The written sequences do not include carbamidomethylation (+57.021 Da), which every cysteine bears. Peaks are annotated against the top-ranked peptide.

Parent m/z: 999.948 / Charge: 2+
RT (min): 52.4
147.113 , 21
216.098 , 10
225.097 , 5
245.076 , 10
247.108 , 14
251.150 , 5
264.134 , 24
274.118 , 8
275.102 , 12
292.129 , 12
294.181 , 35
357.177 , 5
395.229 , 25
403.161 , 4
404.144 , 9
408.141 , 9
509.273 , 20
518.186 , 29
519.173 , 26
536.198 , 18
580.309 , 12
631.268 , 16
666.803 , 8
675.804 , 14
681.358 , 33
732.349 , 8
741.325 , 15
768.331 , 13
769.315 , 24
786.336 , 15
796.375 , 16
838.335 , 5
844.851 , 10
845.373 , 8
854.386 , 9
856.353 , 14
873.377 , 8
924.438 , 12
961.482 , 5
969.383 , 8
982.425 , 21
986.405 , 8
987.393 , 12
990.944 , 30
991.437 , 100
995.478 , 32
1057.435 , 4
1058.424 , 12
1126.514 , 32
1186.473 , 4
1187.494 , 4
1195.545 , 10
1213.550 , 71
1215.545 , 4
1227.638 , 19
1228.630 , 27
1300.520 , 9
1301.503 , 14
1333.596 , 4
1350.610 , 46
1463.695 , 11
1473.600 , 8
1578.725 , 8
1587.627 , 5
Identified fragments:
m/z 147.113: y1+
m/z 216.098: int NT
m/z 225.097: int HS
m/z 245.076: int ED
m/z 251.150: int LH
m/z 264.134: a2+
m/z 274.118: b2-H2O+
m/z 275.102: b2-NH3+
m/z 292.129: b2+
m/z 294.181: y2+
m/z 395.229: y3+
m/z 403.161: b3-H2O+
m/z 404.144: b3-NH3+
m/z 408.141: int YED
m/z 509.273: y4+
m/z 518.186: b4-H2O+
m/z 519.173: b4-NH3+
m/z 536.198: b4+
m/z 580.309: y5+
m/z 631.268: b5-H2O+
m/z 666.803: y12-H2O++
m/z 675.804: y12++
m/z 681.358: y6+
m/z 732.349: y13++
m/z 768.331: b6-H2O+
m/z 769.315: b6-NH3+
m/z 786.336: b6+
m/z 796.375: y7+
m/z 844.851: b15-NH3++
m/z 845.373: y15-H2O++
m/z 854.386: y15++
m/z 856.353: b7-NH3+
m/z 873.377: b7+
m/z 924.438: y8+
m/z 986.405: b8-H2O+
m/z 987.393: b8-NH3+
m/z 990.944: precursor-H2O++
m/z 991.437: precursor-NH3++
m/z 995.478: y9+
m/z 1057.435: b9-H2O+
m/z 1058.424: b9-NH3+
m/z 1126.514: y10+
m/z 1186.473: b10-NH3+
m/z 1195.545: y11-H2O+
m/z 1213.550: y11+
m/z 1300.520: b11-H2O+
m/z 1301.503: b11-NH3+
m/z 1350.610: y12+
m/z 1463.695: y13+
m/z 1473.600: b13-NH3+
m/z 1578.725: y14+
m/z 1587.627: b14-NH3+
Shortlist:
1) QYEDLHSMAQDTANTFK 0.99
Elemental formula: C85H127N23O31S | Explained intensity: 87% | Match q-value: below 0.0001 | Source protein: Adventurous gliding motility protein AglS (aglS, Q1CX96) | Taxon: Myxococcus xanthus | Measured neutral mass: 1997.881 Da | Order not shown by the fragments: Q1-Y2

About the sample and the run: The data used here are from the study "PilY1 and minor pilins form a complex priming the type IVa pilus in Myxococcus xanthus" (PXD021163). The sample was sourced from Myxococcus xanthus DK 1622. Conditions of this sample: strain: DK1622 derivative. Proteolysis was carried out with trypsin. Data were collected on Q Exactive.